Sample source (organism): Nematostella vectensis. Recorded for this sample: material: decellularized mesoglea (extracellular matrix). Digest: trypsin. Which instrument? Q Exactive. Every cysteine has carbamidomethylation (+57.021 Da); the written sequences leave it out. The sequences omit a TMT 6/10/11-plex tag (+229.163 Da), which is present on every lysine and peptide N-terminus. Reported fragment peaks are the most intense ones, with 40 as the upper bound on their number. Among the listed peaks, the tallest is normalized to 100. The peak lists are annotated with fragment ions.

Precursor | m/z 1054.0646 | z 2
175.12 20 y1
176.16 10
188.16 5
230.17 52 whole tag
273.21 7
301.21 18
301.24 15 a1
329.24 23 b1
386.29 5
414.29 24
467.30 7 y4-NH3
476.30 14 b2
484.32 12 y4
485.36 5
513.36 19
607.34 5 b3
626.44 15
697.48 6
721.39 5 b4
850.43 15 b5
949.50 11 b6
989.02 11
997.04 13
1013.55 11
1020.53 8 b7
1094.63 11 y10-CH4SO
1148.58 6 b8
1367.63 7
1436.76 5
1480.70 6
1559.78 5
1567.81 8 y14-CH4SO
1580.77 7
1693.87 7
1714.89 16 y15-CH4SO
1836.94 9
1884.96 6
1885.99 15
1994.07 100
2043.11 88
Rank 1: VFMNEVAQQSM(+15.99)IPVIR (0.99)
Modified residues: oxidation on M11 | Formula: C90[13C]4H156N23[15N]O26S2 | Error: -1.0 ppm | Cleavages seen: 10 of 15 | Neutral mass: 2106.115 Da | Residues whose order the peaks leave open: Q9-I12, P13-I15